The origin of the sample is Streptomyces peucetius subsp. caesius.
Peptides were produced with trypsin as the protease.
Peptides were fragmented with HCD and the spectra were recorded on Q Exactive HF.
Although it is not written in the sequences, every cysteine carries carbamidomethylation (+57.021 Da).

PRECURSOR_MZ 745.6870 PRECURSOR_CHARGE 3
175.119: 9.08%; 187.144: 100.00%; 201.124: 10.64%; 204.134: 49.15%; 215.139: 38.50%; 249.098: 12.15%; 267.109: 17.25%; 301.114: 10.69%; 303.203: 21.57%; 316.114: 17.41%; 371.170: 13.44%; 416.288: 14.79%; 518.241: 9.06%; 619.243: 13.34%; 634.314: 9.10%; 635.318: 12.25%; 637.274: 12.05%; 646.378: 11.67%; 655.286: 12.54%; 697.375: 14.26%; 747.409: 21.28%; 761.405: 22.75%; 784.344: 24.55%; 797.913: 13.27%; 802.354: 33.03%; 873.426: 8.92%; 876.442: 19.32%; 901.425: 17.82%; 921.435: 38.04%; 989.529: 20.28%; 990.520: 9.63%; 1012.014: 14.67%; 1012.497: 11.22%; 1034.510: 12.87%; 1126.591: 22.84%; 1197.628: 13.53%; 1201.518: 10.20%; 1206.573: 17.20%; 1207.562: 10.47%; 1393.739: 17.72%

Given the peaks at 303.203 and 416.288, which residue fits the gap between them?
Here the gap is 113.085, a match for leucine or isoleucine (L/I) with its residue mass of 113.084.

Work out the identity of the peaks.
y2 +GK (204.134), y3 +V (303.203), y4 +L (416.288), y6 +TE (646.378), y7 +D (761.405), y8 +C (921.435), y11 +GDI (1206.573), b2 +EH (267.109), b6 (655.286), b7 +F (802.354), b8 +V (901.425), b11 +QGD (1201.518), b2-H2O (249.098), b6-H2O (637.274), b7-H2O (784.344), a8 (873.426), int QGD (301.114), int PGFSFV (635.318)

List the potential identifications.
EHPGFSFVQGDICDTELVGK (confidence 0.99)

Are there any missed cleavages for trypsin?
Missed cleavages: none.

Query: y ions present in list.
y2, y3, y4, y6, y7, y8 and y11.

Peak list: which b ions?
b2, b6, b7, b8 and b11.